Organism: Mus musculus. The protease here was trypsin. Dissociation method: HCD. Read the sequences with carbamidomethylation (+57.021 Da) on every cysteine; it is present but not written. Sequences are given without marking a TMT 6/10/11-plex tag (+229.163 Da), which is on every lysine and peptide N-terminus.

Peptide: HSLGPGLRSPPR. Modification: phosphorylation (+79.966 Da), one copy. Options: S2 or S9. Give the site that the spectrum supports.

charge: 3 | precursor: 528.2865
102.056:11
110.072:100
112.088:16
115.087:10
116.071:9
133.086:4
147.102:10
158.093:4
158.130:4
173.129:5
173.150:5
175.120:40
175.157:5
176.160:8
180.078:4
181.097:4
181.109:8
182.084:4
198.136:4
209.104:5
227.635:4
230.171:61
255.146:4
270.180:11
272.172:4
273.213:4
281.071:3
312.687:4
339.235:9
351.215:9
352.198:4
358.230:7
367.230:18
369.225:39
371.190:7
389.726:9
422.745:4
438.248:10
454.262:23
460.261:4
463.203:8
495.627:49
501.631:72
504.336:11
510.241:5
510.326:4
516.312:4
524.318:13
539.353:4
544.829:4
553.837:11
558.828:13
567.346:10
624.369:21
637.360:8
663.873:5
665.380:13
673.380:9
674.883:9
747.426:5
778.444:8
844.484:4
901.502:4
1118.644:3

HSLGPGLRS(ph)PPR, with S9 as the site. Putting the modification on S9 matches b2 at 454.262, b8++ at 524.318 and b4 at 624.369; putting it on S2 does not.

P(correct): 99%
Labelled peaks: H immonium at 110.072, R-NH3 immonium at 112.088, y1-NH3 at 158.093, y1 at 175.120, b2++ at 227.635, whole tag at 230.171, y2-NH3 at 255.146, y2 at 272.172, b4++ at 312.687, a1 at 339.235, y3-H2O at 351.215, y3-NH3 at 352.198, b1 at 367.230, y3 at 369.225, b6++ at 389.726, y4-H3PO4 at 438.248, b2 at 454.262, parent-H3PO4+++ at 495.627, y10-H3PO4++ at 516.312, b8++ at 524.318, a3 at 539.353, b9-H3PO4++ at 558.828, b3 at 567.346, b4 at 624.369, b6 at 778.444, y11-H3PO4 at 1118.644